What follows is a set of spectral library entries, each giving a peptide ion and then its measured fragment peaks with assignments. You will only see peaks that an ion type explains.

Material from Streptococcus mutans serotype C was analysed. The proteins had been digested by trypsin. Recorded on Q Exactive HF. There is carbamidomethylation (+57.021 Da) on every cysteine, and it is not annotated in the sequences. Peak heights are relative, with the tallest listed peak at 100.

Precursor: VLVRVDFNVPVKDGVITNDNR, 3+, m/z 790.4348
169.133 (22) int(VP-CO)
185.164 (8) a2
197.127 (8) int(VP)
263.101 (8) int(DF)
272.134 (11) y2-NH3
289.160 (68) y2
325.222 (11) int(PVK)
472.269 (9) b8 2+
566.288 (13) y10 2+
619.279 (22) y5
682.425 (8) b6
732.359 (54) y6
888.449 (61) y8
943.535 (88) b8
1003.485 (83) y9
1014.608 (70) a9
1042.600 (100) b9
1131.571 (40) y10
1230.639 (10) y11
1238.716 (25) b11
1327.690 (45) y12
Estimated confidence: confident, 99%